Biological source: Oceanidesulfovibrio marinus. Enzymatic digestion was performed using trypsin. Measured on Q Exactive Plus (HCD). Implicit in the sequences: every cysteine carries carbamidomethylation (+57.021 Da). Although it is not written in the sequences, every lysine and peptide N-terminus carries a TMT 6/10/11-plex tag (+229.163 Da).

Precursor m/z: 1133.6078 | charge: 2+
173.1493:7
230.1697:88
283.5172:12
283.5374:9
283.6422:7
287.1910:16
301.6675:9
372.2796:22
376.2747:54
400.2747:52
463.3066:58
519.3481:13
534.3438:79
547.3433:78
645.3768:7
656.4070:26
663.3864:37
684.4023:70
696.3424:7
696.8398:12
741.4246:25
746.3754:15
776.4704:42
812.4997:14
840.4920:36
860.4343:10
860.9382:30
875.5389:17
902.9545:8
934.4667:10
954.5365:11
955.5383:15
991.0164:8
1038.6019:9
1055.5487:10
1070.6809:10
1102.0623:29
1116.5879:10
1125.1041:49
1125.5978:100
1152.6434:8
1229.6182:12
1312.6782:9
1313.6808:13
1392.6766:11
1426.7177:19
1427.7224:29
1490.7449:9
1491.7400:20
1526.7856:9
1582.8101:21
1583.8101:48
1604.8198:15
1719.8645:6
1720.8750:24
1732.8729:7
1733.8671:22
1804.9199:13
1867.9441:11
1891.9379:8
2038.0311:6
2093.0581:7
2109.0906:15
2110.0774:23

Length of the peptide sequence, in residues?
16 amino acid residues.

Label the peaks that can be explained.
376.27,y(1) +K
463.31,y(2) +S
534.34,y(3) +A
663.39,y(4) +E
776.47,y(5) +L
875.54,y(6) +V
1038.60,y(7) +Y
1152.64,y(8) +N
1312.68,y(9) +C
1426.72,y(10) +N
1582.81,y(12) +GV
1719.86,y(13) +H
860.43,y(13)++
287.19,b(1) +G
400.27,b(2) +L
547.34,b(3) +F
684.40,b(4) +H
741.42,b(5) +G
840.49,b(6) +V
954.54,b(7) +N
696.34,b(10)++ +CNY
1490.74,b(11) +V
1732.87,b(13) +LE
645.38,y(4)-H2O
372.28,a(2)
519.35,a(3)
656.41,a(4)
812.50,a(6)
230.17,intact tag
696.84,b(10)++ M+1
1313.68,y(9) M+1
1427.72,y(10) M+1

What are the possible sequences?
GLFHGVNCNYVLEASK
Probability correct: 99%
Lower-ranked matches: n/a

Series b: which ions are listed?
b1, b2, b3, b4, b5, b6, b7, b10, b11 and b13.

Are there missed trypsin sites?
Zero.

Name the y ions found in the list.
y1, y2, y3, y4, y5, y6, y7, y8, y9, y10, y12 and y13.